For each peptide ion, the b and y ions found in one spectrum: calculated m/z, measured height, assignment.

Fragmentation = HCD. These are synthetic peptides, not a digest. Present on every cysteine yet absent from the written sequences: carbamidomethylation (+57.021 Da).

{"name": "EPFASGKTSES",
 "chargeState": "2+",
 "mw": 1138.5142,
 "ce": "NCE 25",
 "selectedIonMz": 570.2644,
 "mz_array": [106.0499, 227.1026, 235.0925, 322.1245, 423.1722, 445.2082, 457.2167, 505.7431, 517.7431, 551.2672, 608.2886, 695.3206, 766.3577, 913.4261],
 "intensity_array": [200, 30, 60, 20, 50, 30, 280, 180, 20, 50, 560, 1000, 330, 260],
 "ion": ["y1", "b2", "y2", "y3", "y4", "b4", "y9(2+)", "y10(2+)", "b10(2+)", "y5", "y6", "y7", "y8", "y9"]}

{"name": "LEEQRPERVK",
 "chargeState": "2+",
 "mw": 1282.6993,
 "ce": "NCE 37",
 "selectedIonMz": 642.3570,
 "mz_array": [147.1128, 243.1339, 246.1812, 372.1765, 402.2823, 456.7723, 519.7700, 521.2936, 569.3042, 585.8149, 628.3777, 656.3362, 882.4316],
 "intensity_array": [67, 433, 100, 100, 267, 1000, 633, 600, 100, 67, 567, 233, 167],
 "ion": ["y1", "b2", "y2", "b3", "y3", "y7(2+)", "b8(2+)", "y8(2+)", "b9(2+)", "y9(2+)", "y5", "b5", "b7"]}

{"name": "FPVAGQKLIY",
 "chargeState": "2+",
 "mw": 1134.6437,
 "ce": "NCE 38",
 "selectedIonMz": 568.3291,
 "mz_array": [182.0812, 245.1284, 295.1652, 344.1969, 415.2340, 421.2502, 472.2554, 494.7949, 536.3442, 600.3140, 721.4243, 728.4090, 792.4614, 841.4930, 891.5298, 954.5771, 988.5826],
 "intensity_array": [650, 1000, 400, 290, 250, 90, 50, 90, 280, 210, 150, 350, 420, 340, 250, 50, 60],
 "ion": ["y1", "b2", "y2", "b3", "b4", "b8(2+)", "b5", "y9(2+)", "y4", "b6", "y6", "b7", "y7", "b8", "y8", "b9", "y9"]}